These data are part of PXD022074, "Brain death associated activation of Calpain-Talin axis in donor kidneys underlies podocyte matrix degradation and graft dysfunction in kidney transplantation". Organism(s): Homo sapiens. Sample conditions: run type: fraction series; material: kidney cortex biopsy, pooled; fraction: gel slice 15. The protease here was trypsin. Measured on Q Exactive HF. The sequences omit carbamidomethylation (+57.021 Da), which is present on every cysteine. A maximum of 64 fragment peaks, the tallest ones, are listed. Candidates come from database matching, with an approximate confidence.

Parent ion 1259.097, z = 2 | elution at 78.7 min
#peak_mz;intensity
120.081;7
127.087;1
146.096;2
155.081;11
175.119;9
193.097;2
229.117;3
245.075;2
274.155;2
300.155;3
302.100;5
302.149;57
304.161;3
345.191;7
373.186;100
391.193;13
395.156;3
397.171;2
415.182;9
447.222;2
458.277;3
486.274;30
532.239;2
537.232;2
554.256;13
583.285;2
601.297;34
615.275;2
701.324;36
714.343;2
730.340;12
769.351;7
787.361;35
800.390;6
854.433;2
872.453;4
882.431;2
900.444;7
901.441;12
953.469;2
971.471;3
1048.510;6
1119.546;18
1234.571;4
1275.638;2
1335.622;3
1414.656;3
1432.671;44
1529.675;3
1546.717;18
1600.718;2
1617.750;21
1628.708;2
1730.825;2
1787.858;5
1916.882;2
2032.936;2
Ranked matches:
- (+26)-AGFALDEGIANPTDAFTVFYSER: 90%
Modified residues: an acetaldehyde adduct on the N-terminus; Calculated mass: 2516.1860 Da; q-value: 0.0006; From protein: Aminoacylase-1 (ACY1, Q03154); Residues: 169-191; Observed mass: 2516.179 Da
Fragment annotation: Imm-F = 120.081; a2 = 127.087; b2 = 155.081; y1 = 175.119; int. LD = 229.117; int. DE = 245.075; a3 = 274.155; int. ALD = 300.155; int. DEG = 302.100; b3 = 302.149; y2 = 304.161; a4 = 345.191; b4 = 373.186; y3 = 391.193; int. LDEG = 415.182; int. FALD = 447.222; a5 = 458.277; b5 = 486.274; int. PTDAF = 532.239; y4-17 = 537.232; y4 = 554.256; b6-18 = 583.285; b6 = 601.297; y5 = 701.324; b7 = 730.340; b8-18 = 769.351; b8 = 787.361; y6 = 800.390; a9 = 872.453; b9-18 = 882.431; b9 = 900.444; y7 = 901.441; b10-18 = 953.469; y8 = 1048.510; y9 = 1119.546; y10 = 1234.571; y11 = 1335.622; y12-18 = 1414.656; y12 = 1432.671; y13-17 = 1529.675; y13 = 1546.717; y14-17 = 1600.718; y14 = 1617.750; y15 = 1730.825; y16 = 1787.858; y17 = 1916.882